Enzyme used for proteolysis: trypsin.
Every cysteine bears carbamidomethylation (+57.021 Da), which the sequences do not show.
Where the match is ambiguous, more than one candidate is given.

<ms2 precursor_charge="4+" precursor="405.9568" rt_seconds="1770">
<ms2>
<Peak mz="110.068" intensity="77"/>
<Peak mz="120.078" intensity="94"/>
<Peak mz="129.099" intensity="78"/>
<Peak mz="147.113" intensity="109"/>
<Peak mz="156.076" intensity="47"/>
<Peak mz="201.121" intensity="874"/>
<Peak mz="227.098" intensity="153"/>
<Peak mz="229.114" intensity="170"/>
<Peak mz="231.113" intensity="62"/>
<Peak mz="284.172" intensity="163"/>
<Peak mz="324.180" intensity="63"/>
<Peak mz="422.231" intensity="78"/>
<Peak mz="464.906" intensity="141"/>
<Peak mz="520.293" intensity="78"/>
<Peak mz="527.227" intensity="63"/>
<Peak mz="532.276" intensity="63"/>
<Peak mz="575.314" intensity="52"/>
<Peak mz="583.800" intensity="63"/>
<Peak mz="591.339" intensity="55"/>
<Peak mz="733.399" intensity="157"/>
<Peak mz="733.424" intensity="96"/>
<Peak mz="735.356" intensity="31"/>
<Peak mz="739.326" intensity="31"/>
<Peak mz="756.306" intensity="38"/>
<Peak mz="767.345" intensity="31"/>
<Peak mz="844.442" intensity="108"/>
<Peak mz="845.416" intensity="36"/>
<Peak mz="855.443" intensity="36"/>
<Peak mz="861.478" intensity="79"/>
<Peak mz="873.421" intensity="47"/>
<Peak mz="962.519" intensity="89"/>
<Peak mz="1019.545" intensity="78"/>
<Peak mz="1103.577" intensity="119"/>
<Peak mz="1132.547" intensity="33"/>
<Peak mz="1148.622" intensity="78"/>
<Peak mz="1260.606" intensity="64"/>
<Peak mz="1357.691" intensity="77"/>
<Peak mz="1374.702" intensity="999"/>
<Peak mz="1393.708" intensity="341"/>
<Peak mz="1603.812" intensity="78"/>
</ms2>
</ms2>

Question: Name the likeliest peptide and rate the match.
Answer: DLPEFGTQGGVHVHK, confident, 99%

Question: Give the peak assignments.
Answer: y1-H2O 129.099, y1 147.113, a2 201.121, int(PE) 227.098, b2 229.114, y2 284.172, y13+++ 464.906, y4 520.293, y11-NH3++ 575.314, y11++ 583.800, y7 733.399, y8-NH3 844.442, y8 861.478, y9 962.519, y10 1019.545, y11-H2O 1148.622, y13-H2O 1374.702

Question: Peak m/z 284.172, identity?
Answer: The annotation at m/z 284.172 is y2, which stands for the last 2 residues (HK), charge 1+.